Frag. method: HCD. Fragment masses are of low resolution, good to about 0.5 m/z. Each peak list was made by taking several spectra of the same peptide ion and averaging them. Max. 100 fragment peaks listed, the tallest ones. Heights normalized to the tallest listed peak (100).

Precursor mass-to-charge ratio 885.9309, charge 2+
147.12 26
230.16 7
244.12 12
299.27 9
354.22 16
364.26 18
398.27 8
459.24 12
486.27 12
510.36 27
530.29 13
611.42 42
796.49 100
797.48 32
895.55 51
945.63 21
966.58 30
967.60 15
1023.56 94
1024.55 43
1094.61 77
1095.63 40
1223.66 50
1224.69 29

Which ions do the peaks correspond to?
{"147.12": "y1", "510.36": "y4", "530.29": "b5-H2O", "611.42": "y5", "796.49": "y7", "797.48": "y7 13C", "895.55": "y8", "966.58": "y9", "967.60": "y9 13C", "1023.56": "y10", "1024.55": "y10 13C", "1094.61": "y11", "1095.63": "y11 13C", "1223.66": "y12", "1224.69": "y12 13C"}

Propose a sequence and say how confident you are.
ASFELEAGAVGQTTDFK
How sure: confident

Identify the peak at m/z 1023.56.
m/z 1023.56 is labelled y10, which refers to the last 10 residues (GAVGQTTDFK), charge 1+.

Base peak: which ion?
That peak, m/z 796.49, is y7: the last 7 residues (GQTTDFK), charge 1+.

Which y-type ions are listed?
y1, y4, y5, y7, y8, y9, y10, y11 and y12.